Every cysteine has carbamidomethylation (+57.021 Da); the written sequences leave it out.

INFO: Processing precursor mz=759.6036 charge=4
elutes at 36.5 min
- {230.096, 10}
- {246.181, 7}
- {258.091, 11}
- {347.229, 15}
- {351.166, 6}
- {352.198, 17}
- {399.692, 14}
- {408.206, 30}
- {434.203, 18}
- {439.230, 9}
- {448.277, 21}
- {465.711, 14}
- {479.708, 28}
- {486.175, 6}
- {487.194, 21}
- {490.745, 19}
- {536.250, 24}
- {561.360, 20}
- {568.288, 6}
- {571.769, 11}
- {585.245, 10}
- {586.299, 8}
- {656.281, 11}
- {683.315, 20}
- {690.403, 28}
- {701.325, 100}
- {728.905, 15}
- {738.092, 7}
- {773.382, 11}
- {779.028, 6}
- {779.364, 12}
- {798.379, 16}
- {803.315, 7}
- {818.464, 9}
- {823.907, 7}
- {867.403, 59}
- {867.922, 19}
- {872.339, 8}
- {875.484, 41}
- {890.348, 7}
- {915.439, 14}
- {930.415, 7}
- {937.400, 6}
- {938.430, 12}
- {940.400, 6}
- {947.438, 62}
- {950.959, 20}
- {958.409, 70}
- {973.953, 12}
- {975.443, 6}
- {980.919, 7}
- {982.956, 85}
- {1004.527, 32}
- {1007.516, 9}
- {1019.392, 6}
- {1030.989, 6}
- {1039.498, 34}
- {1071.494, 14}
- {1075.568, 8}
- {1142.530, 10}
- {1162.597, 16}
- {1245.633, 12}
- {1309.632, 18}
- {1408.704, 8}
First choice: TLHSFDPCLACSTHVM(+15.99)SAEGQELTTVK, confident
Theoretical neutral mass: 3034.3834 Da
Matched intensity: 79%
Bond coverage: 22 of 26
Protein match: Uptake hydrogenase large subunit (hoxG, P31891)
Neutral mass: 3034.385 Da
Fragment annotation: 230.10 [internal PC-28], 246.18 [y2], 258.09 [internal PC], 347.23 [y3], 351.17 [b6^2], 352.20 [b3], 399.69 [b7^2], 439.23 [b4], 448.28 [y4], 479.71 [b8^2], 486.18 [internal CSTH], 487.19 [internal HSFD], 536.25 [b9^2], 561.36 [y5], 568.29 [b5-18], 571.77 [b10^2], 586.30 [b5], 683.32 [b6-18], 690.40 [y6], 701.33 [b6], 773.38 [y14^2], 779.03 [y21^3], 779.36 [y21^3+i], 798.38 [b7], 818.46 [y7], 823.91 [y15^2], 875.48 [y8], 915.44 [y17-64^2], 930.42 [a8], 937.40 [b16^2], 938.43 [y17-18^2], 940.40 [b8-18], 947.44 [y17^2], 950.96 [y18-64^2], 958.41 [b8], 973.95 [y18-18^2], 980.92 [b17^2], 982.96 [y18^2], 1004.53 [y9], 1030.99 [y19-17^2], 1039.50 [y19^2], 1071.49 [b9], 1075.57 [y10], 1142.53 [b10], 1162.60 [y11], 1245.63 [y12-64], 1309.63 [y12], 1408.70 [y13]

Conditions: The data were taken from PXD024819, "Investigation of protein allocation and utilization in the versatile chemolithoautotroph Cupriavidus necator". The sample was prepared from Cupriavidus necator H16. Bead-beating lysis in urea/TEAB, DTT reduction, chloroacetamide alkylation, Lys-C and trypsin digestion, SPE cleanup; nanoLC C18 (50 cm) 90 min gradient on Q Exactive HF, data-dependent top-8 acquisition, label-free. The digesting enzyme was trypsin. These are HCD spectra acquired on Q Exactive HF.